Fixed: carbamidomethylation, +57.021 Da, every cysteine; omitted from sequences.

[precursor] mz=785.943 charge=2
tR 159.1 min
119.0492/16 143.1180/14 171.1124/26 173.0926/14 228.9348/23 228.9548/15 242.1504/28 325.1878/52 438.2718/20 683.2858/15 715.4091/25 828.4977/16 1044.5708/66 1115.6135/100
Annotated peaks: 715.41 y6, 828.50 y7 +I, 1044.57 y9 +SE, 1115.61 y10 +A, 171.11 b2 +GL, 242.15 b3 +A, 325.19 b4-H2O, 438.27 b5-H2O, 143.12 a2, 173.09 int. AT
Peptide: GLATIASEIVELAQR (prob. 90%)
Formula: C68H119N19O23 | Intensity explained: 84% | Bonds covered: 6 of 14 | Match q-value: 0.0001 | Measured neutral mass: 1569.871 Da

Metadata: Taxonomy: Caenorhabditis elegans. The sample: material: whole animals, neuronal proteins labelled by TurboID; genotype: pkc-1(nj3) loss of function; pan-neuronal TurboID; time: young adult; extract: streptavidin-enriched proteins, total peptides. For digestion, trypsin was used. Instrument: Q Exactive HF; fragmentation: HCD.